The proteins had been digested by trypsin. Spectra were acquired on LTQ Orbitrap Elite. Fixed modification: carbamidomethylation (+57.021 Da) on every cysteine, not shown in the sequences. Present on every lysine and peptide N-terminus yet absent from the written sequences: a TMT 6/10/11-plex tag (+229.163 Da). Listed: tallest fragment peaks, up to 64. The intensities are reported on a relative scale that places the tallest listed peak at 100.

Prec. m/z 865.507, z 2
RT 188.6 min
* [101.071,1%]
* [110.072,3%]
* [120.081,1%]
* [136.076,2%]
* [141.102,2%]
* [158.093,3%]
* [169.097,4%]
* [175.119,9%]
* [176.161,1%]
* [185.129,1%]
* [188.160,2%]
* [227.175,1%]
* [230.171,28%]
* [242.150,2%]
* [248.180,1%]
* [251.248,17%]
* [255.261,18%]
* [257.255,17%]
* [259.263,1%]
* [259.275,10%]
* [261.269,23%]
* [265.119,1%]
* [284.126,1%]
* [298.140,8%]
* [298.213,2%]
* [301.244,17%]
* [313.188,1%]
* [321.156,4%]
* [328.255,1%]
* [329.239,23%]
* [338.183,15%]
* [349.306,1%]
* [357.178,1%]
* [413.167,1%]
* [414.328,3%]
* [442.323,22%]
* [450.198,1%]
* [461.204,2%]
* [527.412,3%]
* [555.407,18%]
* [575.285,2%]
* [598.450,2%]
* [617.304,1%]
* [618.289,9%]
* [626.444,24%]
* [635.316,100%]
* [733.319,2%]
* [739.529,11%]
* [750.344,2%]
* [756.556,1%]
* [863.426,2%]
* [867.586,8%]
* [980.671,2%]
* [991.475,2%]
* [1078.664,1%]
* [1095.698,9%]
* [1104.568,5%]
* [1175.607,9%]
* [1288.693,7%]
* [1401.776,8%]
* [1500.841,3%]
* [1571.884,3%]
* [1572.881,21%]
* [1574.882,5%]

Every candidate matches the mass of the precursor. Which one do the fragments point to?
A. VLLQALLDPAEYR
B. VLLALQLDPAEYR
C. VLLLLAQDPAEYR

Result: B, VLLALQLDPAEYR. Totals of matched b and y ions: 14 for A, 17 for B and 12 for C.

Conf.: 0.99
Identified fragments: 635.316 is y5; 230.171 is intact tag; 626.444 is b4; 329.239 is b1; 442.323 is b2; 555.407 is b3; 301.244 is a1; 338.183 is y2; 739.529 is b5; 175.119 is y1; 1175.607 is y10; 1095.698 is b8; 618.289 is y5-NH3; 1401.776 is y12; 298.140 is PAE internal; 867.586 is b6; 1288.693 is y11; 1104.568 is y9; 321.156 is y2-NH3; 169.097 is PA internal; 158.093 is y1-NH3; 414.328 is a2; 527.412 is a3; 733.319 is y6-NH3; 461.204 is PAEY internal; 136.076 is imm Y; 141.102 is PA-CO internal; 980.671 is b7; 750.344 is y6; 298.213 is LLA internal; 598.450 is a4; 863.426 is y7; 242.150 is LQ internal; 617.304 is y5-H2O; 227.175 is LL internal; 450.198 is y3-NH3; 357.178 is QLD internal; 413.167 is DPAE internal; 313.188 is ALQ internal; 101.071 is imm Q; 1078.664 is b8-NH3; 284.126 is DPA internal; 185.129 is LA internal